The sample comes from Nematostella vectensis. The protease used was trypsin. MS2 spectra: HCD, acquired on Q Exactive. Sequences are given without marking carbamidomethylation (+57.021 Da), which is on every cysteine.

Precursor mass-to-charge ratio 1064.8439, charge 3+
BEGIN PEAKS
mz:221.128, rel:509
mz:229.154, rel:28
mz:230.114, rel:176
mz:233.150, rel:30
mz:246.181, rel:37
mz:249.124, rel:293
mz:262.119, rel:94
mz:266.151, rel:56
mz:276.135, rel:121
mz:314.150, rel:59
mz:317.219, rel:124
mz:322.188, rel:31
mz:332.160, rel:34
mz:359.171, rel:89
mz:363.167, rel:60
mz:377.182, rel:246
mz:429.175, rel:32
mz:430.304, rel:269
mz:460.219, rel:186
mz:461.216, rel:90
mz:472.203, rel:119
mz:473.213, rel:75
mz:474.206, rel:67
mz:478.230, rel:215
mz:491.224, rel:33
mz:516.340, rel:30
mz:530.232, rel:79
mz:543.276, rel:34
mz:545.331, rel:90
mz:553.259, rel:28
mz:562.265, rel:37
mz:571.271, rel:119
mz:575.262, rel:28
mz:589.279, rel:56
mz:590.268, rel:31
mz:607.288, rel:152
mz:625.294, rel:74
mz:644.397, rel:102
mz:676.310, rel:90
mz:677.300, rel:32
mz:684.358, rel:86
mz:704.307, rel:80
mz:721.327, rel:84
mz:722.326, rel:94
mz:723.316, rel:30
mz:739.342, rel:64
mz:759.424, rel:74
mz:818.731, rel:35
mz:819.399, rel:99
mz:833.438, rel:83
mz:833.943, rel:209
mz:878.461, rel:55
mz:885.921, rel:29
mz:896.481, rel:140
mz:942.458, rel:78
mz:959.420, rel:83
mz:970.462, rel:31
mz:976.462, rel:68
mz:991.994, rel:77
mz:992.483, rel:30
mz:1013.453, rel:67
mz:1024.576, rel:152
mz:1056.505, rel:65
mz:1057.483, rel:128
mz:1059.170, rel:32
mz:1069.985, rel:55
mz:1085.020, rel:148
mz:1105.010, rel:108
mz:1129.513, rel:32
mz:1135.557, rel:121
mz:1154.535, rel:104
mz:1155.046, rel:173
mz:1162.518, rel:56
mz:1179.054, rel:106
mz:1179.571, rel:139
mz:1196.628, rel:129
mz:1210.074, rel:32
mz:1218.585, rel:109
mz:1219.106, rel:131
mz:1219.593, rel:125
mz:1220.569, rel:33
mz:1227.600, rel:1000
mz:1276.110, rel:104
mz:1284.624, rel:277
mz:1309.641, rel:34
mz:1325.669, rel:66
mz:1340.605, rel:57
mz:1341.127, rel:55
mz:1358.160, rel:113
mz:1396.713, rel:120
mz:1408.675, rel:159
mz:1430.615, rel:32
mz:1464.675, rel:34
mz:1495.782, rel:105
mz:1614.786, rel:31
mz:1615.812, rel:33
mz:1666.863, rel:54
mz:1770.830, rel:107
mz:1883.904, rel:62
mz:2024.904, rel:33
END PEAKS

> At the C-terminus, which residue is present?
The residue is lysine (K).

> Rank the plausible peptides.
TFQTFNPSTGEVICDVAEGDKHDVDIAVK, high

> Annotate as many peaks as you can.
y23²⁺: 1227.600
a2: 221.128
b2: 249.124
y24²⁺: 1284.624
y4: 430.304
b3: 377.182
b4: 478.230
b4-H2O: 460.219
internal QT: 230.114
y26²⁺: 1408.675
y9: 1024.576
b5-H2O: 607.288
y20²⁺: 1085.020
y8: 896.481
y11: 1196.628
y3: 317.219
y21²⁺: 1135.557
internal FQ: 276.135
y13: 1396.713
internal PSTGE: 472.203
internal PSTGEV: 571.271
y25²⁺: 1358.160
y23-H2O²⁺: 1218.585
y16: 1770.830
y22²⁺: 1179.054
y14: 1495.782
y24-NH3²⁺: 1276.110
y6: 644.397
internal FN: 262.119
y5: 545.331
b3-H2O: 359.171
b6-H2O: 721.327
y17²⁺: 942.458
y18²⁺: 991.994
y7: 759.424
b5: 625.294
y12: 1325.669
y19²⁺: 1056.505
b6: 739.342
y17: 1883.904
internal TFN: 363.167
y8-H2O: 878.461
y2: 246.181
internal QTFN: 491.224
parent-NH3³⁺: 1059.170
y16²⁺: 885.921
y2-NH3: 229.154

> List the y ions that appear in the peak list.
y2, y3, y4, y5, y6, y7, y8, y9, y11, y12, y13, y14, y16, y17, y18, y19, y20, y21, y22, y23, y24, y25 and y26.

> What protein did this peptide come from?
Aldehyde dehydrogenase domain-containing protein (NEMVEDRAFT_v1g179476, A7RLS5), residues 59 to 87.

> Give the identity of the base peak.
m/z 1227.600 is identified as y23²⁺, representing the last 23 residues (PSTGEVICDVAEGDKHDVDIAVK), charge 2+.

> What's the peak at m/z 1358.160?
The peak at m/z 1358.160 comes from y25²⁺, that is, the last 25 residues (FNPSTGEVICDVAEGDKHDVDIAVK), charge 2+.